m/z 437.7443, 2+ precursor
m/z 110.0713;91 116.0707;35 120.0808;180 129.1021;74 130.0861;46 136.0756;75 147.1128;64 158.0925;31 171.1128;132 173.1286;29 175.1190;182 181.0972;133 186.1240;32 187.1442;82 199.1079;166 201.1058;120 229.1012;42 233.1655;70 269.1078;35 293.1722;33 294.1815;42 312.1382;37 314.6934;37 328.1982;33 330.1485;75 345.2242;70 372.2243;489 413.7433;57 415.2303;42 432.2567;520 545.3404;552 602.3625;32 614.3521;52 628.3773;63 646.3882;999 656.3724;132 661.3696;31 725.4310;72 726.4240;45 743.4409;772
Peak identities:
  175.1190 y1
  345.2242 y3
  432.2567 y4
  545.3404 y5
  646.3882 y6
  743.4409 y7
  372.2243 y7^2
  229.1012 b2
  330.1485 b3
  158.0925 y1-NH3
  328.1982 y3-NH3
  415.2303 y4-NH3
  628.3773 y6-H2O
  314.6934 y6-H2O^2
  725.4310 y7-H2O
  312.1382 b3-H2O
  201.1058 a2
  171.1128 GL internal
  181.0972 PT-H2O internal
  199.1079 PT internal
Top candidate: MPTISGLR
P(correct): 99%
Other contenders: none close
Modified residues: none; Elemental formula: C37H67N11O11S; Error: -0.2 ppm; Share of listed intensity explained: 79%; Backbone bonds with an ion: 6 of 7; Species: Dehalobacter restrictus; Neutral mass: 873.474 Da; Order not fixed by the main ion series: G6-L7

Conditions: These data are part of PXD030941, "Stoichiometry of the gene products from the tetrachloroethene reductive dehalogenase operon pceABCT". The sample under study is from Dehalobacter restrictus. The proteins had been digested by trypsin. Recorded with HCD fragmentation (instrument: Orbitrap Exploris 480).